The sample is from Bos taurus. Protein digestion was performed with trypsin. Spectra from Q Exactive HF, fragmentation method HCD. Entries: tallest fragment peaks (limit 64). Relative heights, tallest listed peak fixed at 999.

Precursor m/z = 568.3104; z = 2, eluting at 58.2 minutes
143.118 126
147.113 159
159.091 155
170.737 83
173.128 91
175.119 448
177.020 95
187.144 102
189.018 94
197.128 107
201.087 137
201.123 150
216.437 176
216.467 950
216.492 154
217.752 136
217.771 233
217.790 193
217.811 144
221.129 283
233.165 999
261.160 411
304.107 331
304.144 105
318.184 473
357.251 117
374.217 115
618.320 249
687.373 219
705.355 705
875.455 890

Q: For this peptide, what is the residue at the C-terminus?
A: R = arginine.

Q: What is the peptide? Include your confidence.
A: LFGLSSAAVDR
Estimated confidence: confident

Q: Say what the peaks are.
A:
- 173.128: int LS-CO
- 175.119: y1
- 201.123: int LS
- 233.165: a2
- 261.160: b2
- 318.184: b3
- 618.320: y6
- 705.355: y7
- 875.455: y9

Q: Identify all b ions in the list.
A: b2 and b3.

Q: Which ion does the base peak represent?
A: The m/z 233.165 peak is a2, meaning the first 2 residues (LF), charge 1+, minus CO.